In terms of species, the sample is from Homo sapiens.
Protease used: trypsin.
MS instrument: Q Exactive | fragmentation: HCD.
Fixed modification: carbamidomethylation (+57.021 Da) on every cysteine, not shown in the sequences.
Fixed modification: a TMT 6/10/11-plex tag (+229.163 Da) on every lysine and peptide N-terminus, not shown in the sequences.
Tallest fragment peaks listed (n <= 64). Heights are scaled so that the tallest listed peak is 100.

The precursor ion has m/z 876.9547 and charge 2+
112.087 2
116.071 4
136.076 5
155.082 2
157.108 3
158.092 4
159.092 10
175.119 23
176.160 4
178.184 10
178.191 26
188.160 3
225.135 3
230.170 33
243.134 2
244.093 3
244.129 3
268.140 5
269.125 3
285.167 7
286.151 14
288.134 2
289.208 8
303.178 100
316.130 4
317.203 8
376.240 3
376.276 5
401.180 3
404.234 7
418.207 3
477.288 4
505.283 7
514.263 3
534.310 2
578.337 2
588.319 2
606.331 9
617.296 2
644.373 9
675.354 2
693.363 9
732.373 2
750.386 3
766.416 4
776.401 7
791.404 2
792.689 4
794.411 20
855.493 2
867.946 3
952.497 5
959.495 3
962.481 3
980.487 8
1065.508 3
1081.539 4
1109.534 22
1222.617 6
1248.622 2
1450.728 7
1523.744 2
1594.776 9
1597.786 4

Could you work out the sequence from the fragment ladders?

For the precursor at m/z 876.9547 in charge state 2+, the neutral mass is 1751.895 Da.

y fragments, read from the C-terminus, starting with one water and one proton (19.018):
y1 175.119: +156.101 = R
y2 303.178: +128.059 = Q
y3 418.207: +115.029 = D
y5 644.373: +226.166 = possibly L/I + L/I
y7 959.495: +315.122 = a gap that may be E + W (this step gives no order)
y(n) 1248.622: +289.127 = an unread stretch
From the end of the y ladder to the whole peptide (MH+): 504.28 = a gap that may be F + Q, after taking off the terminal +229.16 (this step gives no order)

For the b series, read from the N-terminus and start from a proton (1.007):
b1 317.203: +316.196 = S with the terminal +229.16
b2 404.234: +87.031 = S
b3 505.283: +101.049 = T
b4 606.331: +101.048 = T
b5 693.363: +87.032 = S
b6 794.411: +101.048 = T
b7 980.487: +186.076 = W
b8 1109.534: +129.047 = E
b9 1222.617: +113.083 = L/I
b11 1450.728: +228.111 = a gap that may be D + L/I, or E + V, or M + P (this step gives no order)
Last b ion to MH+ minus water: 284.16 = a gap that may be Q + R (this step gives no order)

The complement of y 418.207 lies 113.09 from b 1222.617: L/I

The matching sequence is SSTTSTWELLDQR, which has a calculated mass of 1751.889 Da. Caveat: nothing in these steps tells L from I.

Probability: 0.99
Annotation: 175.119: y1+, 303.178: y2+, 418.207: y3+, 644.373: y5+, 959.495: y7+, 1248.622: y10+, 317.203: b1+, 404.234: b2+, 505.283: b3+, 606.331: b4+, 693.363: b5+, 794.411: b6+, 980.487: b7+, 1109.534: b8+, 1222.617: b9+, 1450.728: b11+, 157.108: y1-H2O+, 158.092: y1-NH3+, 285.167: y2-H2O+, 286.151: y2-NH3+, 401.180: y3-NH3+, 514.263: y4-NH3+, 588.319: b4-H2O+, 675.354: b5-H2O+, 776.401: b6-H2O+, 962.481: b7-H2O+, 289.208: a1+, 376.240: a2+, 477.288: a3+, 578.337: a4+, 766.416: a6+, 952.497: a7+, 1081.539: a8+, 867.946: parent-H2O++, 243.134: int. EL, 244.093: int. DQ, 288.134: int. TW, 316.130: int. WE, 112.087: imm. R-NH3, 159.092: imm. W, 230.170: whole tag